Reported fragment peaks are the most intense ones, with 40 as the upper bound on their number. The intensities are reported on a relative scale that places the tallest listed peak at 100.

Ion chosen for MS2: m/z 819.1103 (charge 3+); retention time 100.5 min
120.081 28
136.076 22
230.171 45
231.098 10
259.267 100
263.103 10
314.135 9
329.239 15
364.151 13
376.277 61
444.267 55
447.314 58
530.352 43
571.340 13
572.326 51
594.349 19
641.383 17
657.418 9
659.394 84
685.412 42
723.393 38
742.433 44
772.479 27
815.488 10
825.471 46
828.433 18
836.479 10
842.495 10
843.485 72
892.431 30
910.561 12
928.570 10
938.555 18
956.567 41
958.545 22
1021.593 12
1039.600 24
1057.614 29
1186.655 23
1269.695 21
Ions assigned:
376.277 y1 +K[+229.1629]
447.314 y2 +A
594.349 y3 +M[+15.9949]
723.393 y4 +E
836.479 y5 +I
329.239 b1 +[+229.1629]-V
571.340 b3 +NQ
842.495 b6 +IGT
530.352 y3-64
659.394 y4-64
772.479 y5-64
958.545 y7-64
825.471 b6-17
938.555 b7-17
1039.600 b8-17
1269.695 b10-17
364.151 int(TFD)
120.081 imm. F
230.171 whole tag
Possible sequences: {"[+229.1629]-VNQIGTLTETFDAIEM[+15.9949]AK[+229.1629]": "90%"}
Modified residues: a TMT 6/10/11-plex tag on the N-terminus, oxidation on M16 and a TMT 6/10/11-plex tag on K18; Precursor error: +0.4 ppm; Explained intensity: 49%; Bond coverage: 8 of 17; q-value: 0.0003; Taxon: Bacillus subtilis; Precursor neutral mass: 2454.309 Da; Order not fixed by the main ion series: N2-Q3, I4-T6, L7-A13

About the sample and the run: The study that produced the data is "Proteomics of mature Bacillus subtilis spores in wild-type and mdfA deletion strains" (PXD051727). The biological source of the sample is Bacillus subtilis PY79. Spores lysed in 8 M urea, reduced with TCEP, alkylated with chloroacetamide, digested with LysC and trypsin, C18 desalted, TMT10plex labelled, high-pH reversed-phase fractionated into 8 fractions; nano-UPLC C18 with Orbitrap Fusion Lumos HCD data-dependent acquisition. The sample: strain: PY79; material: mature spores; extract: high pH reversed-phase peptide fraction; fraction: 4. The digestion used trypsin.